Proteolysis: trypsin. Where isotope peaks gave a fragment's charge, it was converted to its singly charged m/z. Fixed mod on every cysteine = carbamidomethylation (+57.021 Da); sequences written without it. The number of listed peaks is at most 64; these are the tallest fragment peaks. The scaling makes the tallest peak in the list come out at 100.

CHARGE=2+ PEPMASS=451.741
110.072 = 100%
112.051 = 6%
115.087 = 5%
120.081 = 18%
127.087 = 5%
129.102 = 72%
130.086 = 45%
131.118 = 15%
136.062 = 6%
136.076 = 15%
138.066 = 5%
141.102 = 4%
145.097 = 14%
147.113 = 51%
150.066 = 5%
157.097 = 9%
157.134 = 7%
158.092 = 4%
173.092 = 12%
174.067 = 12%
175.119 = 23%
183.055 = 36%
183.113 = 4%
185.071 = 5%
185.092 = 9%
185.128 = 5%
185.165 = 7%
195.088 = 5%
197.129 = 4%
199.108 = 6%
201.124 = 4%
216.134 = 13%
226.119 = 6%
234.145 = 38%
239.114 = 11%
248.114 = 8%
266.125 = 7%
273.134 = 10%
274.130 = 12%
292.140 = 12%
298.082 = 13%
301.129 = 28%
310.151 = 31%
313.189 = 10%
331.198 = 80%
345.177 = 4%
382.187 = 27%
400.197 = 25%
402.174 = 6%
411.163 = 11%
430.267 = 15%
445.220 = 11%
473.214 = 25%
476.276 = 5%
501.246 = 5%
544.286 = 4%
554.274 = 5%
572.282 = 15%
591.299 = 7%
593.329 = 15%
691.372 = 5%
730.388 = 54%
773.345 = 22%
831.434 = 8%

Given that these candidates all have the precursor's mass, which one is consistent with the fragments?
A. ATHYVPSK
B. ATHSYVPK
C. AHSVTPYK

Which one? A, ATHYVPSK. Matching b and y ions: 11 for A, 6 for B and 2 for C.

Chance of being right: 0.99
Ions assigned:
147.113 → y1+
234.145 → y2+
331.198 → y3+
430.267 → y4+
593.329 → y5+
730.388 → y6+
831.434 → y7+
173.092 → b2+
310.151 → b3+
473.214 → b4+
572.282 → b5+
129.102 → y1-H2O+
130.086 → y1-NH3+
216.134 → y2-H2O+
313.189 → y3-H2O+
292.140 → b3-H2O+
554.274 → b5-H2O+
145.097 → a2+
445.220 → a4+
544.286 → a5+
157.097 → internal PS-CO
185.092 → internal PS
197.129 → internal VP
239.114 → internal TH
273.134 → internal HY-CO
301.129 → internal HY
400.197 → internal HYV
402.174 → internal THY
501.246 → internal THYV
110.072 → imm H
136.076 → imm Y